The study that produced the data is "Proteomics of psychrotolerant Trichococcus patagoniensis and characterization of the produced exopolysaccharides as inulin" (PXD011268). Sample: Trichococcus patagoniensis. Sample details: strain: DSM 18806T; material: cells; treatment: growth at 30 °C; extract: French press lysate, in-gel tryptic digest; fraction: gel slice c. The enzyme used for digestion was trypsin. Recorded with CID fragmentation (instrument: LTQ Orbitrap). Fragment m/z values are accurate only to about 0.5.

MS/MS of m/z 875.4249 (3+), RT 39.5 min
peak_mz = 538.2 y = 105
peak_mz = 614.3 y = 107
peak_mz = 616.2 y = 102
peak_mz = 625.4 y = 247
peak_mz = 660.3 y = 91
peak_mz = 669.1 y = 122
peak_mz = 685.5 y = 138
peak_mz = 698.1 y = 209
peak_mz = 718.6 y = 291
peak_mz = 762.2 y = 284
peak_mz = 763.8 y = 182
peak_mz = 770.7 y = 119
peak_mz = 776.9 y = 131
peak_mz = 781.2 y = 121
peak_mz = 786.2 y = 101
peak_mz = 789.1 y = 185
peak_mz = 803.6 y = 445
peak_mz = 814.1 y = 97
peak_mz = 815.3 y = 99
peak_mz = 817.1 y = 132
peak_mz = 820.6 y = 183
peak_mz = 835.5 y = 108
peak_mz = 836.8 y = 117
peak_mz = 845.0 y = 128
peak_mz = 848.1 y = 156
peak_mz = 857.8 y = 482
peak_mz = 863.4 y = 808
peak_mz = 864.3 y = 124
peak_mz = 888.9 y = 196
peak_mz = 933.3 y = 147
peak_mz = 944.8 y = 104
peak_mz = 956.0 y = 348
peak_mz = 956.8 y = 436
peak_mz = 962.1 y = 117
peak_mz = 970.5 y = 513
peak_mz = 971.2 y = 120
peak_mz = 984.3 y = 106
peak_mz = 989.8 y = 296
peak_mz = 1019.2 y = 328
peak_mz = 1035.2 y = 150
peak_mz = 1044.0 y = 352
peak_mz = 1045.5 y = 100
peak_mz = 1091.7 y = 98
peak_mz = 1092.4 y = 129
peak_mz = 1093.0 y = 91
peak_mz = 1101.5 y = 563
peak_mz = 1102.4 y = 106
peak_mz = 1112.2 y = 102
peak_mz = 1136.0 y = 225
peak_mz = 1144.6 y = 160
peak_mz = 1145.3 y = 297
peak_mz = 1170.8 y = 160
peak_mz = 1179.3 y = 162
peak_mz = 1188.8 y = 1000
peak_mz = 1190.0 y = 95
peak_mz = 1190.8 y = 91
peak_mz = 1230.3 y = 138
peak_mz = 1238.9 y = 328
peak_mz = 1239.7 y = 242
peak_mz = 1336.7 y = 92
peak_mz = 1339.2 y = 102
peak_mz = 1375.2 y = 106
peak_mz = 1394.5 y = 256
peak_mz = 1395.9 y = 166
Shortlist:
1. VNNIDLKDHSISVGLGNYFDSSTE - 99%
Calculated mass: 2623.2402 Da; Precursor error: +4.8 ppm; Share of listed intensity explained: 38%; Source protein: Purine operon repressor PurR (C8U37_10353, A0A2T5IPD0); Precursor neutral mass: 2623.253 Da
Peaks accounted for:
1188.8	b_22^2
1101.5	b_20^2
970.5	b_18^2
803.6	b_15^2
1044.0	b_19^2
1238.9	b_23^2
1019.2	y_9
1145.3	b_21^2
718.6	b_13^2
625.4	b_11^2
888.9	b_17^2
1035.2	y_19^2 or b_19-H2O^2
1230.3	b_23-H2O^2
669.1	b_12^2 or b_6
538.2	y_5
1336.7	b_12